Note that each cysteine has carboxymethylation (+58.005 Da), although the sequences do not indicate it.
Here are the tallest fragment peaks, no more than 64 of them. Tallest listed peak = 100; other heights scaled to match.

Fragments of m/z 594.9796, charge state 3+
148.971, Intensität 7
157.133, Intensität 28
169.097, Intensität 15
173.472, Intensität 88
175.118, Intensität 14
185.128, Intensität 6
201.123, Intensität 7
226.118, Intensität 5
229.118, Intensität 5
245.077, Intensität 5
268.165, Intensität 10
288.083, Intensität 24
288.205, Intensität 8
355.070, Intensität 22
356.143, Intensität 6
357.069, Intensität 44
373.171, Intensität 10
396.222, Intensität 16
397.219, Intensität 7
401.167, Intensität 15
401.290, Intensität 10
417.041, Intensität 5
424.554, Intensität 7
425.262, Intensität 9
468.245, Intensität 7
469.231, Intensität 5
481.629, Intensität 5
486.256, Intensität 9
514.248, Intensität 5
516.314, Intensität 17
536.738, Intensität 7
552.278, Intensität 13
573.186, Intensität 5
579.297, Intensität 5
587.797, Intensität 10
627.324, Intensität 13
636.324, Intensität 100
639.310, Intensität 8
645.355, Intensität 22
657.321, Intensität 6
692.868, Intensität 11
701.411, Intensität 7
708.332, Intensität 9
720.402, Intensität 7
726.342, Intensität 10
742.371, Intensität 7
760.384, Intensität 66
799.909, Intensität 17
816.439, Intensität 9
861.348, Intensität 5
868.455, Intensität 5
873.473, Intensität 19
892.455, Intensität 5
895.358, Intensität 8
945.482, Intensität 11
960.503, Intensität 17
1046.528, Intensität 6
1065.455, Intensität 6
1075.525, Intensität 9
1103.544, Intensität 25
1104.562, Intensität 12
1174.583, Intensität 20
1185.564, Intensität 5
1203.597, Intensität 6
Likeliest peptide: ALPAVQQDSLDEDLIR 0.99
Error: +0.6 ppm; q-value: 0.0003; Observed mass: 1781.917 Da; Residues whose order the peaks leave open: A1-L2, P3-Q6
Peaks accounted for: {"175.118": "y1", "288.205": "y2", "401.290": "y3", "516.314": "y4", "645.355": "y5", "760.384": "y6", "873.473": "y7", "960.503": "y8", "1075.525": "y9", "1203.597": "y10", "799.909": "y14(2+)", "185.128": "b2", "742.371": "y6-H2O", "1185.564": "y10-H2O", "657.321": "y11-H2O(2+)", "892.455": "b9-H2O", "157.133": "a2", "268.165": "PAV internal", "396.222": "PAVQ internal", "639.310": "PAVQQD internal"}

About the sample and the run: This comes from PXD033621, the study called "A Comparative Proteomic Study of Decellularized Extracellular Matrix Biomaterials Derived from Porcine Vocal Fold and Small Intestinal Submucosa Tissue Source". Sample origin: Sus scrofa. Conditions of this sample: material: small intestinal submucosa; treatment: decellularized (commercial). For digestion, trypsin was used. Analysis was carried out on Orbitrap Fusion.